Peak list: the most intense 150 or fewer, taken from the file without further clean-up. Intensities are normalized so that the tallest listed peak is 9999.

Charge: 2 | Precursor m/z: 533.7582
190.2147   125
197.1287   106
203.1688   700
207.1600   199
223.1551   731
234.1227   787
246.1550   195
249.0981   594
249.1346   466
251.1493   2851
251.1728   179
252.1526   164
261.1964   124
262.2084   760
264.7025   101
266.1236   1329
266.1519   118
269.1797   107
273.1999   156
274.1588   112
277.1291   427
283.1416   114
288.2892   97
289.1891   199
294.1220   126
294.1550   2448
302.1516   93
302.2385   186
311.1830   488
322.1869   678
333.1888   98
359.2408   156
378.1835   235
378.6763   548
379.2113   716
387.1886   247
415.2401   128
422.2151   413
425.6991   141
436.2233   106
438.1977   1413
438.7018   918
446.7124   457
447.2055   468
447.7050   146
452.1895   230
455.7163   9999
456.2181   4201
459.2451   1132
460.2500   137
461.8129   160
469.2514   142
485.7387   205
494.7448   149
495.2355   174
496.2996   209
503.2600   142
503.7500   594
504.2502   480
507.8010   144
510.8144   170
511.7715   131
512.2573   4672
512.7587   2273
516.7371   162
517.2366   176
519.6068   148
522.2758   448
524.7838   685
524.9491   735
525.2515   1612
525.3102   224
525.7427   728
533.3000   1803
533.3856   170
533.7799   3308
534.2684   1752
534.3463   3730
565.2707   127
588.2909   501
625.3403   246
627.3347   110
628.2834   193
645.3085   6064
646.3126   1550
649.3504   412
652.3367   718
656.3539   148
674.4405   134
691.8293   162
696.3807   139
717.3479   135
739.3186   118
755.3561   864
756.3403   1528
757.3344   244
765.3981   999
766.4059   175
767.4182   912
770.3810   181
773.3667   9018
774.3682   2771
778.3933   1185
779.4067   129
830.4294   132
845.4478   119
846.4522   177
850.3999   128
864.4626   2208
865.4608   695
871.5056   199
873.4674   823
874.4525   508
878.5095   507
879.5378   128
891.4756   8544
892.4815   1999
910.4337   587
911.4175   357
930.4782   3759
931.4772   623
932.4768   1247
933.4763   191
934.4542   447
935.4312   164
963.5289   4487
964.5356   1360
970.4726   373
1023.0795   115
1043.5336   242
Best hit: [Carbamyl]-IHQGEHFR [very likely]
Modified residues: carbamylation on the N-terminus
Calculated monoisotopic mass: 1065.5104 Da
Backbone bonds with an ion: 7 of 7
Observed mass: 1065.502 Da
Order not fixed by the main ion series: none
Labelled peaks: 266.12 is int HQ, 294.16 is b2, 322.19 is y2, 378.18 is y6-H2O++, 378.68 is y6-NH3++, 387.19 is y6++, 422.22 is b3, 438.20 is b7-NH3++, 438.70 is b7-NH3++ M+1, 446.71 is b7++, 447.21 is y7-NH3++, 447.71 is y7-NH3++ M+1, 452.19 is int HQGE, 455.72 is y7++, 456.22 is y7++ M+1, 459.25 is y3, 460.25 is y3 M+1, 525.25 is p-NH3++, 588.29 is y4, 628.28 is y5-NH3, 645.31 is y5, 646.31 is y5 M+1, 755.36 is y6-H2O, 756.34 is y6-NH3, 773.37 is y6, 774.37 is y6 M+1, 910.43 is y7

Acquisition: Species of origin: Homo sapiens. Proteolysis was carried out with trypsin. Fragmentation was done with HCD.